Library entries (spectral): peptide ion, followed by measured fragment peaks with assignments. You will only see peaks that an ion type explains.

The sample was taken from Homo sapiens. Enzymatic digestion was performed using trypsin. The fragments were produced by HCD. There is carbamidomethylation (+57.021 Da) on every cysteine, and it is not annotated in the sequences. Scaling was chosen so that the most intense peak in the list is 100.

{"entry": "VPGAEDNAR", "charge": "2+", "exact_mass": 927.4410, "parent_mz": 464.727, "peak_list": [[732.326, 100, "y7"], [415.193, 52, "y8^2"], [829.378, 27, "y8"], [675.304, 23, "y6"], [360.198, 17, "y3"], [604.271, 17, "y5"], [155.081, 14, "int PG"], [475.224, 13, "y4"], [169.133, 11, "a2"], [226.118, 8, "int PGA"], [197.128, 6, "b2"], [175.119, 5, "y1"], [470.188, 3, "int PGAED"], [246.156, 3, "y2"], [127.087, 3, "int PG-CO"], [355.159, 1, "int PGAE"], [325.185, 1, "b4"]]}
Probability: 0.99

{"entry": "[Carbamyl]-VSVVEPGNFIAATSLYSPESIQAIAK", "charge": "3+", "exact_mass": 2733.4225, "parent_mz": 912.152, "peak_list": [[311.172, 100, "b3-H2O"], [329.182, 95, "b3"], [428.251, 57, "b4"], [956.541, 53, "y9"], [1043.574, 46, "y10"], [1206.638, 40, "y11"], [212.103, 31, "b2-H2O"], [230.114, 30, "b2"], [143.082, 19, "b1"], [115.087, 18, "a1"], [218.150, 16, "y2"], [416.191, 16, "int PGNF"], [529.280, 15, "int PGNFI"], [136.076, 14, "Y immonium"], [415.220, 13, "int SVVE"], [120.081, 12, "F immonium"], [269.125, 12, "int PGN"], [478.775, 12, "y9^2"], [1406.757, 11, "y13"], [600.316, 11, "int PGNFIA"], [147.113, 10, "y1"], [187.108, 10, "int SV"], [1089.578, 10, "y21^2"], [301.188, 10, "a3"], [229.118, 10, "int VE"], [557.294, 10, "b5"], [1649.880, 10, "y16"], [286.177, 9, "int SVV"], [1319.723, 9, "y12"], [1507.806, 8, "y14"], [402.272, 8, "y4"]]}
Probability: 0.99

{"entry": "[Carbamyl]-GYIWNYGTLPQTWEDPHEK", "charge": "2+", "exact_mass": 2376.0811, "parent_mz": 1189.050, "peak_list": [[377.182, 100, "b3"], [510.267, 84, "y4"], [1266.576, 80, "y10"], [264.098, 74, "b2"], [136.076, 49, "Y immonium"], [840.366, 41, "b6"], [563.261, 38, "b4"], [349.187, 27, "a3"], [1537.725, 19, "y13"], [757.312, 17, "int PQTWED"], [235.119, 16, "int PH"], [159.091, 15, "W immonium"], [301.130, 12, "int WN"], [147.113, 10, "y1"], [625.291, 10, "y5"], [414.215, 10, "int IWN"], [677.297, 10, "b5"], [1379.653, 10, "y11"], [940.411, 9, "y7"], [129.102, 9, "y1-H2O"], [110.071, 9, "H immonium"], [1041.457, 9, "y8"], [754.334, 9, "y6"], [413.215, 8, "y3"], [226.119, 7, "int PQ"], [823.339, 7, "b6-NH3"], [464.192, 7, "int WNY"]]}
Probability: 0.99

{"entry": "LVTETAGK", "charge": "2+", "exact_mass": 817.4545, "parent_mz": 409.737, "peak_list": [[606.313, 100, "y6"], [185.166, 91, "a2"], [376.220, 31, "y4"], [213.161, 20, "b2"], [705.378, 18, "y7"], [204.136, 18, "y2"], [275.174, 13, "y3"], [129.103, 12, "y1-H2O"], [231.099, 10, "int TE"], [186.125, 9, "y2-H2O"], [505.264, 8, "y5"], [130.087, 5, "y1-NH3"], [687.373, 4, "y7-H2O"], [332.146, 4, "int TET"], [314.136, 4, "int TET-H2O"], [147.113, 4, "y1"], [588.305, 4, "y6-H2O"], [358.210, 3, "y4-H2O"], [344.188, 3, "y7-H2O^2"], [203.103, 3, "int TE-CO"], [173.093, 2, "int TA"]]}
Probability: 0.99